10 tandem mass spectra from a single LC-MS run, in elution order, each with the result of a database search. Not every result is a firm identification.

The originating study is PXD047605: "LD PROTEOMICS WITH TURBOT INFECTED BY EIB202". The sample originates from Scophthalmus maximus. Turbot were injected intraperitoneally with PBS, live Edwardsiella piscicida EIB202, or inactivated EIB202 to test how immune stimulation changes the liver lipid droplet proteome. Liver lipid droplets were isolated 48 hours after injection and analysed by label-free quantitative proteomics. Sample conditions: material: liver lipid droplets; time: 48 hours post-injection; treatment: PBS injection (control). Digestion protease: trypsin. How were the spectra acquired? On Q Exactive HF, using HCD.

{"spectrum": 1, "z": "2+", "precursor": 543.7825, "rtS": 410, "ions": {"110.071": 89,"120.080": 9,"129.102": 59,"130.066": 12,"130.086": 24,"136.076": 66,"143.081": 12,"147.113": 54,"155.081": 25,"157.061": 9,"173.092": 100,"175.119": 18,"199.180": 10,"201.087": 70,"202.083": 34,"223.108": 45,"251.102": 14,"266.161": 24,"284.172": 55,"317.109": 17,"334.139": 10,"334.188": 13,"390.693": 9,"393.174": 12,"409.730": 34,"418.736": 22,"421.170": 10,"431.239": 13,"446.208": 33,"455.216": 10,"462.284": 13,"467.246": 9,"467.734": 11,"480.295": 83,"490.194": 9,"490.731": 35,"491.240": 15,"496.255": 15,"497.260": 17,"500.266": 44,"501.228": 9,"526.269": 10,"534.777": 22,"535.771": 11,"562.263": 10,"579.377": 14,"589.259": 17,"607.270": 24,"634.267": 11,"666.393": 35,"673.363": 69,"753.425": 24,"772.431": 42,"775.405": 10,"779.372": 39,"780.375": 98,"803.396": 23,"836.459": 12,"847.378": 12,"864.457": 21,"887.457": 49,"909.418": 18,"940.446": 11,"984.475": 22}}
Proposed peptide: SYT[Dehydrated]SSVPVHK
Est. probability: 90%
Protein's organism: Scophthalmus maximus
Interpreted peaks:
mz,ion
110.071,imm. H
129.102,y_1-18
130.086,y_1-17
136.076,imm. Y
147.113,y_1
223.108,a_2
251.102,b_2
266.161,y_2-18
284.172,y_2
334.139,b_3
334.188,PVH internal
393.174,a_4
409.730,y_8-18^2+
418.736,y_8^2+
421.170,b_4
462.284,y_4-18
480.295,y_4
490.194,b_5-18
500.266,y_9^2+
534.777,prec-18^2+
589.259,b_6-18
607.270,b_6
666.393,y_6
753.425,y_7
803.396,b_8
836.459,y_8
940.446,b_9

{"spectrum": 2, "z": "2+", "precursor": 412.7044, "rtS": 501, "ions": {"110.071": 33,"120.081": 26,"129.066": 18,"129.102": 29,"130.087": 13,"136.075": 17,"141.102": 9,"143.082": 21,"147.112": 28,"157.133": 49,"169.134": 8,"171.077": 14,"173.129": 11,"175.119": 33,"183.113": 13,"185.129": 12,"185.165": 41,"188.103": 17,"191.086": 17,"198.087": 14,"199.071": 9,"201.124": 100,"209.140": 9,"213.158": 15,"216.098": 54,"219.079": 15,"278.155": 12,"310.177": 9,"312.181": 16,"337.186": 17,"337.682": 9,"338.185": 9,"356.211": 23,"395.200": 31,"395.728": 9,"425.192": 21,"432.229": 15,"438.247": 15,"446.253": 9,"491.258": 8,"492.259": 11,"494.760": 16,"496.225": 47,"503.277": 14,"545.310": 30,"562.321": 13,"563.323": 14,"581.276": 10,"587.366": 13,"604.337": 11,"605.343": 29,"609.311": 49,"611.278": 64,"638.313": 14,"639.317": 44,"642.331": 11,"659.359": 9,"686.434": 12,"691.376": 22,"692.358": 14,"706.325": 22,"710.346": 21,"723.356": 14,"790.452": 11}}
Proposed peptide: TNLAM[Oxidation]MK
Est. probability: 95%
Close rivals: TNLAMM[Oxidation]K (5%)
The fragments leave the site open.
Interpreted peaks, taking the likeliest candidate:
mz,ion
129.102,y_1-18
130.087,y_1-17
147.112,y_1
188.103,a_2
198.087,b_2-18
199.071,b_2-17
216.098,b_2
278.155,y_2
425.192,y_3
432.229,y_4-64
496.225,y_4
545.310,y_5-64
609.311,y_5
659.359,y_6-64
706.325,y_6-17
723.356,y_6

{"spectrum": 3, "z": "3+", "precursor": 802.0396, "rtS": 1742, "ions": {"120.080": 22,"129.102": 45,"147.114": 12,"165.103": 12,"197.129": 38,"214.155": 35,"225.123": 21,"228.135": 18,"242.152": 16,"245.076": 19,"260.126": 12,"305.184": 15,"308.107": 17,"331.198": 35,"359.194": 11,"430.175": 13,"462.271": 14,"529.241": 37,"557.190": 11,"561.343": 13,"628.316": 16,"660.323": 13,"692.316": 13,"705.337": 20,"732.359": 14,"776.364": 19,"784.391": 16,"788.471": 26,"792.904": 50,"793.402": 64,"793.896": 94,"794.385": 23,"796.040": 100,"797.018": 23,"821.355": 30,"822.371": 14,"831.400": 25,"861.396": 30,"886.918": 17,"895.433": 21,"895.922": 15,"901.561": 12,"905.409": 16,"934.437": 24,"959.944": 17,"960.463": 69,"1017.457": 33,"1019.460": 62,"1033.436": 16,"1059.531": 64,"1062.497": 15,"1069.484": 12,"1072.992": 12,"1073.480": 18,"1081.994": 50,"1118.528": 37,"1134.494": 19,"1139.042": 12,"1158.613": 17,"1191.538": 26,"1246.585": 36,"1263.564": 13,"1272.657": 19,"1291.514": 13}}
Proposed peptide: QLEDEQNN[Deamidated]LKEQLEEEESAK
Est. probability: 55%
Close rivals: QLEDEQN[Deamidated]NLKEQLEEEESAK (45%)
The fragments leave the site open.
Interpreted peaks, taking the likeliest candidate:
mz,ion
129.102,y_1-18
147.114,y_1
214.155,a_2
225.123,b_2-17
242.152,b_2
305.184,y_3
660.323,y_11^2+
692.316,y_6
796.040,prec-18^3+
821.355,y_7
831.400,y_14^2+
886.918,y_15-17^2+
895.433,y_15^2+
934.437,y_8
959.944,y_16^2+
1017.457,y_17^2+
1062.497,y_9
1072.992,y_18-18^2+
1073.480,y_18-17^2+
1081.994,y_18^2+
1191.538,y_10

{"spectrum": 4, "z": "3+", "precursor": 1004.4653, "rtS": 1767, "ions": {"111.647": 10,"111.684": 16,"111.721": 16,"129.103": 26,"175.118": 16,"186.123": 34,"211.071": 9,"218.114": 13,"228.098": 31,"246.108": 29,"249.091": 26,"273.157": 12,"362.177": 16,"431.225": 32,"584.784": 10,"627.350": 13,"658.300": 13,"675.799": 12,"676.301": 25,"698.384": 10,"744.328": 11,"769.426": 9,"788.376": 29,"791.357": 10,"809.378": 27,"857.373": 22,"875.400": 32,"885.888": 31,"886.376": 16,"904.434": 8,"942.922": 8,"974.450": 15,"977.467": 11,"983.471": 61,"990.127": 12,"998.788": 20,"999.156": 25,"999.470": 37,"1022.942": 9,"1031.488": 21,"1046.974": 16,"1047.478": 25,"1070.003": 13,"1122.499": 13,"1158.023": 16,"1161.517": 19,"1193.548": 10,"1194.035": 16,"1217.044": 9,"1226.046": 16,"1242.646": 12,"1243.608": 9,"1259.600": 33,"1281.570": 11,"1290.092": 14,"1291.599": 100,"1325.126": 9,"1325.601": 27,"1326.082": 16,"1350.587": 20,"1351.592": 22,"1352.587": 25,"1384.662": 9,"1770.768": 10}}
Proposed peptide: M[Oxidation]TLAQQTQSGPGTINDPC[Carbamidomethyl]FHPGYTESR via the M+2 peak
Est. probability: 45%
Interpreted peaks:
mz,ion
175.118,y_1
249.091,b_2
362.177,b_3
675.799,y_11^2+
676.301,y_11^2+ M+1
791.357,y_7-18
809.378,y_7
974.450,y_17^2+
1350.587,y_11
1351.592,y_11 M+1
1352.587,y_11 M+2

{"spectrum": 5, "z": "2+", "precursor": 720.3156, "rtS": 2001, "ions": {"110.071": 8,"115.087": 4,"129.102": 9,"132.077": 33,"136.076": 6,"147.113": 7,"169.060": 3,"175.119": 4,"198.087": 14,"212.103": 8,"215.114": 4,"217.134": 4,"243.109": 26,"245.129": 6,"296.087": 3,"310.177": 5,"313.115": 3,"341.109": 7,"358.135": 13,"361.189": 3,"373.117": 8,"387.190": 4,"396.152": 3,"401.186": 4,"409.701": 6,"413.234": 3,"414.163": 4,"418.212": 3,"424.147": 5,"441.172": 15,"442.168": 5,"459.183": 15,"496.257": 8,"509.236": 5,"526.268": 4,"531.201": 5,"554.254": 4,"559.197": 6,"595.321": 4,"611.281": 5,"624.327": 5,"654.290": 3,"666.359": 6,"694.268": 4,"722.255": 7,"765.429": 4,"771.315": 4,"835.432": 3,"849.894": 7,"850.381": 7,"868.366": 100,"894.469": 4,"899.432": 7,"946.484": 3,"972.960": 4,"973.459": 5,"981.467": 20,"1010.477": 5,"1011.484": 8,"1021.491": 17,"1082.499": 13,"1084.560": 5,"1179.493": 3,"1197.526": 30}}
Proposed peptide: [Carbamidomethyl]-GQDTLPC[Carbamidomethyl]DWYK
Est. probability: 70%
Interpreted peaks:
mz,ion
129.102,y_1-18
136.076,imm. Y
147.113,y_1
215.114,a_2
243.109,b_2
310.177,y_2
341.109,b_3-17
358.135,b_3
373.117,PC[Carbamidomethyl]D internal
441.172,b_4-18
459.183,b_4
496.257,y_3
554.254,b_5-18
559.197,PC[Carbamidomethyl]DW internal
611.281,y_4
654.290,y_10-18^2+
771.315,y_5
868.366,y_6
1082.499,y_8
1197.526,y_9

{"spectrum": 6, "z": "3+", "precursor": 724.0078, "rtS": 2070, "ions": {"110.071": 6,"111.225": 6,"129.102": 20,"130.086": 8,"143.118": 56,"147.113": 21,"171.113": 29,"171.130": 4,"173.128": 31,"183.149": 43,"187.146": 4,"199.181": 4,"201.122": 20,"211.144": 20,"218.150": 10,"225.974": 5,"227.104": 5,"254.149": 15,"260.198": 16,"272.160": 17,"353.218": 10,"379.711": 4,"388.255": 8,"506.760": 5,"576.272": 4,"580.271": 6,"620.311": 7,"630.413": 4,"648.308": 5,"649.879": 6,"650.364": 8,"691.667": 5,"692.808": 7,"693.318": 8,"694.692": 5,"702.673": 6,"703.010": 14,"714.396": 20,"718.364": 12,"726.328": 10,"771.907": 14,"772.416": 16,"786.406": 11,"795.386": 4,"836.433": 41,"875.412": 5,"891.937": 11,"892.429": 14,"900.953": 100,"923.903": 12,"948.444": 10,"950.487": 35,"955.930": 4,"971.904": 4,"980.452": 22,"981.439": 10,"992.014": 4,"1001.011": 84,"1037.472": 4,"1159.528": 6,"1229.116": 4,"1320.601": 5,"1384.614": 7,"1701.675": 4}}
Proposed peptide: PIIGHMHPEM[Oxidation]YEVMNDIK
Est. probability: 98%
Interpreted peaks:
mz,ion
110.071,imm. H
129.102,y_1-18
130.086,y_1-17
147.113,y_1
183.149,a_2
211.144,b_2
260.198,y_2
506.760,b_9^2+
580.271,b_10^2+
620.311,y_5
692.808,y_11^2+
702.673,prec-64^3+
726.328,b_12^2+
786.406,b_7
923.903,y_15^2+
948.444,y_16-64^2+
955.930,b_16^2+
980.452,y_16^2+
1159.528,b_10
1384.614,y_11

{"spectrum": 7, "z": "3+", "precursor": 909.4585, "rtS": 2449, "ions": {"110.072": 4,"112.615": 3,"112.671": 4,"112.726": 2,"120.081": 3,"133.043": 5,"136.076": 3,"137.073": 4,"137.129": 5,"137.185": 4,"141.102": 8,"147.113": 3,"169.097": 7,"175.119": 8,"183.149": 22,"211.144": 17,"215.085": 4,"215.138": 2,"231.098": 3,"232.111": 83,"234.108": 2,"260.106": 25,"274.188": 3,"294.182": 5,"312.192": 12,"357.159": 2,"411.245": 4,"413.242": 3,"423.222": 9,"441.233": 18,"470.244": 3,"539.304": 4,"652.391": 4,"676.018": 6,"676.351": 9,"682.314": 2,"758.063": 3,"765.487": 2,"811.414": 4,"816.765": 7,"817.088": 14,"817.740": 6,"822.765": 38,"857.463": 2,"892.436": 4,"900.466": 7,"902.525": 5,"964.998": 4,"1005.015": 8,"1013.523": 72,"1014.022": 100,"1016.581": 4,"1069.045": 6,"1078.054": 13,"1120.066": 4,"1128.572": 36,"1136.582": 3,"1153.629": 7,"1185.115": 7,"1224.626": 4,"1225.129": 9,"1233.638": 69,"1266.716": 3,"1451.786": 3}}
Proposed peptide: C[Carbamidomethyl]VPLTEPESNFNALHNHLLQHVR via the M+1 peak
Est. probability: 99%
Interpreted peaks:
mz,ion
110.072,imm. H
120.081,imm. F
133.043,a_1
175.119,y_1
183.149,PL-28 internal
211.144,PL internal
215.138,LT internal
231.098,TE internal
232.111,a_2
260.106,b_2
274.188,y_2
294.182,PLT-18 internal
312.192,PLT internal
357.159,b_3
411.245,y_3
441.233,PLTE internal
470.244,b_4
539.304,y_4
652.391,y_5
682.314,b_6-18
822.765,y_21^3+
900.466,y_15^2+
902.525,y_7
964.998,y_16^2+
1005.015,y_17-17^2+
1013.523,y_17^2+
1014.022,y_17^2+ M+1
1016.581,y_8
1069.045,y_18-18^2+
1078.054,y_18^2+
1120.066,y_19-17^2+
1128.572,y_19^2+
1153.629,y_9
1185.115,y_20^2+
1224.626,y_21-18^2+
1225.129,y_21-17^2+
1233.638,y_21^2+
1266.716,y_10
1451.786,y_12

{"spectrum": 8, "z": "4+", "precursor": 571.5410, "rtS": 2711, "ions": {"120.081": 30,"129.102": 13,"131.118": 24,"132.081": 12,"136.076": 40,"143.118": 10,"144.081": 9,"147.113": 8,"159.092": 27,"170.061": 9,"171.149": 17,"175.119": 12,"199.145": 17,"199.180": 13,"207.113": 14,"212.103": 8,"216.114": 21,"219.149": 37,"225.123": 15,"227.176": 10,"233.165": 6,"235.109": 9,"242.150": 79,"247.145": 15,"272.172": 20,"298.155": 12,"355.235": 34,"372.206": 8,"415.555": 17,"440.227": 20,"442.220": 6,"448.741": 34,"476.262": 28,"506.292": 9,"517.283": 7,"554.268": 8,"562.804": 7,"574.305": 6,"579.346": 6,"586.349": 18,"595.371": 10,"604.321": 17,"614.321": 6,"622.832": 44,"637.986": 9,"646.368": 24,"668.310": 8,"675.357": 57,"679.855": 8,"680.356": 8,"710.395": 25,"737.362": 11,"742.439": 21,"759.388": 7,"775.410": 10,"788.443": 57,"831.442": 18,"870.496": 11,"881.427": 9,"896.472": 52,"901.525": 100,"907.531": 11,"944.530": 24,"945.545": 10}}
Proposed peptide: [Carbamidomethyl]-WKPPMIDNPNYQGVWKPR
Est. probability: 40%
Close rivals: WK[Carbamidomethyl]PPMIDNPNYQGVWKPR (15%); WKPPM[Carbamidomethyl]IDNPNYQGVWKPR (5%)
The fragments leave the site open.
Interpreted peaks, taking the likeliest candidate:
mz,ion
136.076,imm. Y
159.092,imm. W
175.119,y_1
216.114,a_1
272.172,y_2
372.206,b_2
415.555,y_10^3+
517.283,y_8^2+
554.268,PPMID internal
574.305,y_9^2+
586.349,y_4
614.321,y_10-17^2+
622.832,y_10^2+
637.986,y_16^3+
668.310,PPMIDN internal
679.855,y_11^2+
680.356,y_11^2+ M+1
737.362,y_12^2+
742.439,y_6
870.496,y_7

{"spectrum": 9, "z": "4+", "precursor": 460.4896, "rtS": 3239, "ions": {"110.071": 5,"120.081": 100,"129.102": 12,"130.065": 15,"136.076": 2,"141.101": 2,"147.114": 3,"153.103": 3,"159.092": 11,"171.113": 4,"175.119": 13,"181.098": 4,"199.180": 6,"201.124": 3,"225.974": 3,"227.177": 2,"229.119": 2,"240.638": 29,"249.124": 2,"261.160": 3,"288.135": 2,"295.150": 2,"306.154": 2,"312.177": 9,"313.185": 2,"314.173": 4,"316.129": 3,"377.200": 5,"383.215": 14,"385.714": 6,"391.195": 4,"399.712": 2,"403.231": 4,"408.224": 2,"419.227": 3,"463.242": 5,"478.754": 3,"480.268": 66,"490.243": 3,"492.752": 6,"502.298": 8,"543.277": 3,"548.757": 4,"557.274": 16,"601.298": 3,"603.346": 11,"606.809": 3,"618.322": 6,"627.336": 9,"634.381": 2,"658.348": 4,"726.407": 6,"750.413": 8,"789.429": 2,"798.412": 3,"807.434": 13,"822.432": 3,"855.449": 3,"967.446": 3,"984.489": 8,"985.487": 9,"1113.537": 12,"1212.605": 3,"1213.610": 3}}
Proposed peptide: KFDLNT[Dehydrated]PWEVFPAHR
Est. probability: 85%
Interpreted peaks:
mz,ion
110.071,imm. H
120.081,imm. F
153.103,T[Dehydrated]P-28 internal
159.092,imm. W
175.119,y_1
181.098,T[Dehydrated]P internal
201.124,DL-28 internal
229.119,DL internal
240.638,y_4^2+
288.135,WE-28 internal
295.150,y_2-17
306.154,PAH internal
312.177,y_2
314.173,y_5^2+
316.129,WE internal
383.215,y_3
391.195,b_3
399.712,b_7^2+
408.224,LNT[Dehydrated]P internal
419.227,y_7-18^2+
463.242,y_4-17
480.268,y_4
492.752,b_8^2+
548.757,b_9-17^2+
557.274,b_9^2+
601.298,b_5-17
606.809,b_10^2+
618.322,b_5
627.336,y_5
726.407,y_6
798.412,b_7
855.449,y_7
984.489,b_8
985.487,b_8 M+1
1113.537,b_9
1212.605,b_10
1213.610,b_10 M+1

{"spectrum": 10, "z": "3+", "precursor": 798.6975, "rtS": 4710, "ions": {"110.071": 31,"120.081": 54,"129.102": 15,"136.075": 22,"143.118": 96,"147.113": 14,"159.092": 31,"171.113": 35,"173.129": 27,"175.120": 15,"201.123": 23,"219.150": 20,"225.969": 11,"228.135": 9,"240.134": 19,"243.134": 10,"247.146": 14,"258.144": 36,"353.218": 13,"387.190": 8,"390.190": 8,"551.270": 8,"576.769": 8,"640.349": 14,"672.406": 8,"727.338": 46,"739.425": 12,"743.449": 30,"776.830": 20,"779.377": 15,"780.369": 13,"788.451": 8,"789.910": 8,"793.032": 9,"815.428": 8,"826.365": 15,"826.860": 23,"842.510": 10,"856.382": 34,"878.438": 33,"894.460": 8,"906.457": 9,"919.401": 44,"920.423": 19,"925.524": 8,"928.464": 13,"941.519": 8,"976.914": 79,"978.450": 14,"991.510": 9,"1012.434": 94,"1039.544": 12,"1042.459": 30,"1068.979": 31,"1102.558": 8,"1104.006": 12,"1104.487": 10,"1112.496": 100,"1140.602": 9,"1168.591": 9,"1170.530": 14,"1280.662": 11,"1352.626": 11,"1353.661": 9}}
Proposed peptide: unassigned